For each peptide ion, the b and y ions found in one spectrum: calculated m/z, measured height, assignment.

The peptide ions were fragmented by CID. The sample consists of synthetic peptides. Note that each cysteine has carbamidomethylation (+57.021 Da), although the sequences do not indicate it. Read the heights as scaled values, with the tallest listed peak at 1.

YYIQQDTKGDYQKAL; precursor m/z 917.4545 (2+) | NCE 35
-----
- 327.134  0.18 "b2"
- 331.234  0.07 "y3"
- 440.218  0.07 "b3"
- 459.293  0.02 "y4"
- 512.277  0.01 "y9^2"
- 520.756  0.01 "b8^2"
- 549.267  0.01 "b9^2"
- 568.277  0.08 "b4"
- 606.780  0.03 "b10^2"
- 622.356  0.13 "y5"
- 633.820  0.01 "y11^2"
- 696.335  0.10 "b5"
- 697.849  0.08 "y12^2"
- 737.383  0.03 "y6"
- 752.341  0.08 "b12^2"
- 754.391  0.19 "y13^2"
- 794.404  0.18 "y7"
- 811.362  0.16 "b6"
- 816.389  0.16 "b13^2"
- 835.923  0.05 "y14^2"
- 851.907  1.00 "b14^2"
- 912.410  0.01 "b7"
- 922.499  0.02 "y8"
- 1023.547  0.35 "y9"
- 1040.505  0.08 "b8"
- 1097.526  0.03 "b9"
- 1138.574  0.19 "y10"
- 1212.553  0.37 "b10"
- 1266.632  0.11 "y11"
- 1375.616  0.14 "b11"
- 1394.691  0.08 "y12"
- 1503.675  0.28 "b12"
- 1507.775  0.04 "y13"
- 1631.770  0.01 "b13"
- 1670.838  0.01 "y14"
-----

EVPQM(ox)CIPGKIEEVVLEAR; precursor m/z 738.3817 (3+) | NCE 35
-----
- 229.118  0.03 "b2"
- 246.156  0.07 "y2"
- 326.171  0.01 "b3"
- 375.199  0.18 "y3"
- 408.235  0.01 "y7^2"
- 472.756  0.02 "y8^2"
- 488.283  0.27 "y4"
- 529.298  0.02 "y9^2"
- 587.351  0.26 "y5"
- 601.265  0.02 "b5"
- 621.856  0.04 "y11^2"
- 635.320  0.04 "b11^2"
- 670.383  0.54 "y12^2"
- 686.420  0.15 "y6"
- 699.841  0.05 "b12^2"
- 726.925  0.19 "y13^2"
- 761.296  0.02 "b6"
- 764.363  0.04 "b13^2"
- 806.940  0.13 "y14^2"
- 813.897  0.04 "b14^2"
- 815.462  0.11 "y7"
- 863.431  0.09 "b15^2"
- 874.380  0.14 "b7"
- 880.458  0.08 "y15^2"
- 919.973  0.09 "b16^2"
- 944.487  0.15 "y16^2"
- 944.505  0.15 "y8"
- 971.432  0.02 "b8"
- 984.494  0.12 "b17^2"
- 993.013  1.00 "y17^2"
- 1057.589  0.04 "y9"
- 1156.549  0.01 "b10"
- 1242.705  0.01 "y11"
- 1269.633  0.01 "b11"
- 1452.842  0.01 "y13"
- 1527.718  0.01 "b13"
-----

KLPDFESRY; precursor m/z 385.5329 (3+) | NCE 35
-----
- 170.123  0.01 "b3^2"
- 182.081  0.08 "y1"
- 213.111  0.04 "y3^2"
- 227.637  0.02 "b4^2"
- 242.186  0.10 "b2"
- 277.632  0.08 "y4^2"
- 301.171  0.19 "b5^2"
- 338.182  0.03 "y2"
- 339.239  0.02 "b3"
- 351.166  0.17 "y5^2"
- 365.692  0.69 "b6^2"
- 408.680  0.01 "y6^2"
- 409.208  0.04 "b7^2"
- 425.214  1.00 "y3"
- 454.266  0.45 "b4"
- 457.206  0.09 "y7^2"
- 487.259  0.25 "b8^2"
- 513.748  0.01 "y8^2"
- 554.257  0.30 "y4"
- 601.334  0.18 "b5"
- 701.325  0.01 "y5"
- 730.377  0.01 "b6"
-----

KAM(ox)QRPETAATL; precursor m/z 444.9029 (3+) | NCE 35
-----
- 132.102  0.03 "y1"
- 174.091  0.01 "b3^2"
- 200.139  0.01 "b2"
- 233.150  0.03 "y2"
- 238.120  0.01 "b4^2"
- 304.187  0.01 "y3"
- 316.171  0.01 "b5^2"
- 347.175  0.01 "b3"
- 364.697  0.01 "b6^2"
- 375.224  0.01 "y4"
- 429.219  0.01 "b7^2"
- 429.738  0.03 "y8^2"
- 475.233  0.01 "b4"
- 476.271  0.01 "y5"
- 479.742  0.01 "b8^2"
- 493.767  0.01 "y9^2"
- 515.261  0.03 "b9^2"
- 550.779  0.22 "b10^2"
- 567.285  0.01 "y10^2"
- 601.303  1.00 "b11^2"
- 605.314  0.01 "y6"
- 631.334  0.01 "b5"
- 728.387  0.01 "b6"
- 986.527  0.01 "y9"
-----

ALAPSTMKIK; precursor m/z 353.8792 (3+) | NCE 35
-----
- 147.113  0.02 "y1"
- 185.128  0.15 "b2"
- 256.166  0.03 "b3"
- 260.170  0.01 "y4^2"
- 260.197  0.01 "y2"
- 354.210  0.01 "y6^2"
- 388.292  0.01 "y3"
- 400.720  0.02 "b8^2"
- 402.736  0.19 "y7^2"
- 438.255  1.00 "y8^2"
- 440.250  0.03 "b5"
- 457.262  0.07 "b9^2"
- 494.797  0.06 "y9^2"
- 519.332  0.01 "y4"
- 541.298  0.01 "b6"
- 620.380  0.01 "y5"
- 672.339  0.01 "b7"
- 707.412  0.01 "y6"
- 804.465  0.01 "y7"
-----